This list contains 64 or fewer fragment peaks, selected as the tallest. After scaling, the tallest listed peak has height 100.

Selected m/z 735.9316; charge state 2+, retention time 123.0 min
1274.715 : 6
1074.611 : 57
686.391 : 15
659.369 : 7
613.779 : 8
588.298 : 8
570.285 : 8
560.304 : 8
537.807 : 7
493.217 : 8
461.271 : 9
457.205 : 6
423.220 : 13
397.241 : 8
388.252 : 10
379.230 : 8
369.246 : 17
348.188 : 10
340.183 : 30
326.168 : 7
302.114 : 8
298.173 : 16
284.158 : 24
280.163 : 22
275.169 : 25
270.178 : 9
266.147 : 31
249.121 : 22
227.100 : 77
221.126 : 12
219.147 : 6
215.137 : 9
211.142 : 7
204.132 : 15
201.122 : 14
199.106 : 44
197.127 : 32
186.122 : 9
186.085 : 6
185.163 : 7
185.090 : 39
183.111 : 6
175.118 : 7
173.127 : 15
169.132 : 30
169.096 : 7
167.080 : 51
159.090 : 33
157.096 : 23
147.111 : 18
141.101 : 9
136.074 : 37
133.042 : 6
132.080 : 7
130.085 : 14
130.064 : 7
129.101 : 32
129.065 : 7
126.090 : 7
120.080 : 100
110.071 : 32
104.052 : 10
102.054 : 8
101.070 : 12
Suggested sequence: VPSLPEITFVIAGK
How sure: near certain, 99%
Precursor error: -0.5 ppm | Backbone bonds with an ion: 8 of 13 | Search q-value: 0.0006 | Neutral mass: 1469.849 Da | Residues whose order the peaks leave open: P5-V10
Ion assignments: imm(F) 120.080 | y(10) 1074.611 | y(1)-18 129.101 | b(2) 197.127 | b(3)-18 266.147 | a(2) 169.132 | internal-LPE 340.183 | y(3) 275.169 | b(3) 284.158 | internal-PSL-18 280.163 | y(1) 147.111 | a(4) 369.246 | internal-PSL 298.173 | y(2) 204.132 | y(13)^2 686.391 | y(1)-17 130.085 | internal-TFV 348.188 | y(4) 388.252 | y(2)-18 186.122 | internal-ITFV 461.271 | b(4) 397.241 | imm(E) 102.054 | internal-PEITF 588.298 | b(4)-18 379.230 | y(10)^2 537.807 | y(12) 1274.715

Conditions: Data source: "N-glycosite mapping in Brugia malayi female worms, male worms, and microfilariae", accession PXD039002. Sample origin: Brugia malayi. Digestion of the proteins employed trypsin. The instrument was Q Exactive, and the fragmentation method was HCD.